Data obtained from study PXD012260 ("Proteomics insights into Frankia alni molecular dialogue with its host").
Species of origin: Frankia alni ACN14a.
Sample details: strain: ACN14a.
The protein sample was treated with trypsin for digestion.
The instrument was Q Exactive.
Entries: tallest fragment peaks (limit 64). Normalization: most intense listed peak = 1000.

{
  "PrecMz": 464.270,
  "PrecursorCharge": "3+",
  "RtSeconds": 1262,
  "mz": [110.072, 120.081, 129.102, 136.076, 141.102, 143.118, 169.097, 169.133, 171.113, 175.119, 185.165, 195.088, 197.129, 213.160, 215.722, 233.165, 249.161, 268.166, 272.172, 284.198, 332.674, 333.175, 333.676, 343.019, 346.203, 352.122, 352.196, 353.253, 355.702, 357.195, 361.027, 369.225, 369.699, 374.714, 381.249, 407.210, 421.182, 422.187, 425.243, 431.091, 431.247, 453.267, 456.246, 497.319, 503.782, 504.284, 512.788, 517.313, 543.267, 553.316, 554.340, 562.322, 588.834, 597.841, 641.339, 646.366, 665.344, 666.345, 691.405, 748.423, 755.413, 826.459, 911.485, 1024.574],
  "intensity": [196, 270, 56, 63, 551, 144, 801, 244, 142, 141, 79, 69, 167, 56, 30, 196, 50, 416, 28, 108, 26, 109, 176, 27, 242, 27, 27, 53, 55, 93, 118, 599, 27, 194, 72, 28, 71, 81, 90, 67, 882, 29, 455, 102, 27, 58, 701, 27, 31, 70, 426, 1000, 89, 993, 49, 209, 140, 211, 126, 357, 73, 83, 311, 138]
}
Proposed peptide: VPAVLYGHGKPPR, 0.99
Modifications: none; Calculated monoisotopic mass: 1389.7881 Da; Intensity explained: 80%; Bond coverage: 12 of 12; Stretches of unproven order: none
Labelled peaks:
* 110.07 = imm. H
* 136.08 = imm. Y
* 141.10 = int. PA-CO
* 143.12 = int. AV-CO
* 169.10 = int. PA
* 169.13 = a2
* 171.11 = int. AV
* 175.12 = y1
* 185.17 = int. VL-CO
* 195.09 = int. GH
* 197.13 = b2
* 213.16 = int. VL
* 249.16 = y4^2+
* 268.17 = b3
* 272.17 = y2
* 284.20 = int. AVL
* 346.20 = y6^2+
* 352.20 = y3-NH3
* 369.23 = y3
* 374.71 = y7^2+
* 381.25 = int. PAVL
* 431.25 = y12^3+
* 456.25 = y8^2+
* 497.32 = y4
* 512.79 = y9^2+
* 554.34 = y5
* 562.32 = y10^2+
* 597.84 = y11^2+
* 646.37 = y12^2+
* 691.41 = y6
* 748.42 = y7
* 911.49 = y8
* 1024.57 = y9